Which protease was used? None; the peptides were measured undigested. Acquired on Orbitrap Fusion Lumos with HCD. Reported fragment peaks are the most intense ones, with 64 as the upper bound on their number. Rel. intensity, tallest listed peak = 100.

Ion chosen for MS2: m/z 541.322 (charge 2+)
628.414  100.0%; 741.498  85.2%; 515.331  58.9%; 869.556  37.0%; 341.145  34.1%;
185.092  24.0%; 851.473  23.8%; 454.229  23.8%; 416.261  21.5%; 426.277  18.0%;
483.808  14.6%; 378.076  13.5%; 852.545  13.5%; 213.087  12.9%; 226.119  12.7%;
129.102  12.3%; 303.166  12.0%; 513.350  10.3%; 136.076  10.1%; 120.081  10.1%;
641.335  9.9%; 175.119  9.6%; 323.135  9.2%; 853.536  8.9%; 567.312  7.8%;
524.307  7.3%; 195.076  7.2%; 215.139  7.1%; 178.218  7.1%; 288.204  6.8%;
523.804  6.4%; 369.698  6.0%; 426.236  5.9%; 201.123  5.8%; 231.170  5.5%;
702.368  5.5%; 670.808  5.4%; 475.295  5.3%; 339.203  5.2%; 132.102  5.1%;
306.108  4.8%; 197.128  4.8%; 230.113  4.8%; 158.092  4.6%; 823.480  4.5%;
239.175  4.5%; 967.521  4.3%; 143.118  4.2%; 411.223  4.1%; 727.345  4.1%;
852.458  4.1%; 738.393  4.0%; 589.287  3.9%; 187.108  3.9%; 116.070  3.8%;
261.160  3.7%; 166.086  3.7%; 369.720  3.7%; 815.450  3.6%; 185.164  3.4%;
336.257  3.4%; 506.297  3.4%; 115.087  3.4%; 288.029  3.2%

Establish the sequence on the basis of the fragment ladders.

Precursor (2+) at m/z 541.322: neutral mass 1080.629 Da.

y series, C-terminal end first, starting from the mass of water plus a proton (19.018):
y1 175.119: +156.101 = R
y2 288.204: +113.085 = L/I
y3 416.261: +128.057 = Q
y4 515.331: +99.070 = V
y5 628.414: +113.083 = L/I
y6 741.498: +113.084 = L/I
y7 869.556: +128.058 = Q
The whole peptide (MH+) lies 212.08 above the last y ion, matching tentatively D + P, order unknown

b series | from N-terminus | start H+ (1.007):
b2 213.087: +212.080 = tentatively D + P, order unknown
b3 341.145: +128.058 = Q
b4 454.229: +113.084 = L/I
b5 567.312: +113.083 = L/I

Together the steps give [212.080 Da]QLLVQLR, with each open stretch written as its mass. Any L could be I.

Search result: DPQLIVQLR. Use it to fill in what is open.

212.080: DP, 212.080 by calculation
The whole peptide comes to 1080.629 Da, against 1080.629 measured.

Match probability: 99%
Annotation:
* 175.119 = y1
* 288.204 = y2
* 416.261 = y3
* 515.331 = y4
* 628.414 = y5
* 741.498 = y6
* 869.556 = y7
* 483.808 = y8^2+
* 213.087 = b2
* 341.145 = b3
* 454.229 = b4
* 567.312 = b5
* 158.092 = y1-NH3
* 475.295 = y8-NH3^2+
* 195.076 = b2-H2O
* 323.135 = b3-H2O
* 185.092 = a2
* 426.236 = a4
* 226.119 = internal-PQ
* 339.203 = internal-PQL